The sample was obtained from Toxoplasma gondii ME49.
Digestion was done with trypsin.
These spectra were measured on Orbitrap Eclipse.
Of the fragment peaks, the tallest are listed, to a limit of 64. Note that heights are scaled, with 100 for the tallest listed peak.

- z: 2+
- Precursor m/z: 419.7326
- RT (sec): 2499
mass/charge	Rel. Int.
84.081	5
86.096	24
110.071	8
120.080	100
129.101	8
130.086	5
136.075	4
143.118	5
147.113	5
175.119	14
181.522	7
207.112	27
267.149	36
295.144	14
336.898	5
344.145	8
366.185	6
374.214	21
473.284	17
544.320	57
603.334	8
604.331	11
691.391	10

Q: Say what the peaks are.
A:
imm. F	120.08
y1	175.12
a2	267.15
b2	295.14
b3	366.19
y4	374.21
y5	473.28
y6	544.32
y7	691.39

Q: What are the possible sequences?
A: FFAVAAGR
Confidence: almost certain

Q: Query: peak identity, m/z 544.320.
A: The ion y6 accounts for m/z 544.320: the last 6 residues (AVAAGR), charge 1+.

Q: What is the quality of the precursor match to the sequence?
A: The calculated value is m/z 419.7321, and the resulting error is +1.1 ppm.